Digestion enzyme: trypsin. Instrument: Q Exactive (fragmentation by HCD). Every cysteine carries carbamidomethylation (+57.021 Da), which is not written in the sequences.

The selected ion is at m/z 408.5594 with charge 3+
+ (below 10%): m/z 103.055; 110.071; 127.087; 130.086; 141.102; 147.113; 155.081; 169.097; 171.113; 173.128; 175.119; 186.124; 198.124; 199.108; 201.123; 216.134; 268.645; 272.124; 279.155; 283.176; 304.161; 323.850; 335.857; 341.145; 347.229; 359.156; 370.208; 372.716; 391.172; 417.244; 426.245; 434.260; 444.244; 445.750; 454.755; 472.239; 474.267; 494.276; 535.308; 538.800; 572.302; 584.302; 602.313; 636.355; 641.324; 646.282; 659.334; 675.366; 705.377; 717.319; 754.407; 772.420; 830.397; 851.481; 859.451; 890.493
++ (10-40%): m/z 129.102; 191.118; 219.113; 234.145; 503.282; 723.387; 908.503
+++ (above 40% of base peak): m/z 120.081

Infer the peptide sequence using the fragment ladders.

Precursor (3+) at m/z 408.5594: neutral mass 1222.656 Da.

Starting from water plus a proton (19.018), the y series reads from the C-terminus:
y1 147.113: +128.095 = K
y2 234.145: +87.032 = S
y3 347.229: +113.084 = L/I
y4 434.260: +87.031 = S
y5 535.308: +101.048 = T
y6 636.355: +101.047 = T
y7 723.387: +87.032 = S
y8 851.481: +128.094 = K
y9 908.503: +57.022 = G
MH+ minus the last y ion: 315.16 = a stretch that the mass alone does not identify

The steps fix [315.16]GKSTTSLSK, where a mass stands for residues that they leave open. L is written for L/I.

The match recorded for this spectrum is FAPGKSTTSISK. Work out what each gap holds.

315.16: FAP, 315.158 by calculation
The peptide's calculated mass is 1222.656 Da.

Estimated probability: 0.99
Assigned peaks:
y1+	147.11
y2+	234.15
y3+	347.23
y4+	434.26
y5+	535.31
y6+	636.36
y7+	723.39
y8+	851.48
y8++	426.25
y9+	908.50
y9++	454.76
y10++	503.28
y10+++	335.86
y11++	538.80
b2+	219.11
y1-H2O+	129.10
y1-NH3+	130.09
y2-H2O+	216.13
y7-H2O+	705.38
y9-H2O+	890.49
y9-H2O++	445.75
y10-H2O++	494.28
a2+	191.12
internal PG-CO	127.09
internal AP-CO	141.10
internal PG	155.08
internal AP	169.10
internal SI-CO	173.13
internal GK	186.12
internal SI	201.12
internal PGK	283.18
internal PGKS	370.21
internal PGKSTT	572.30
imm F	120.08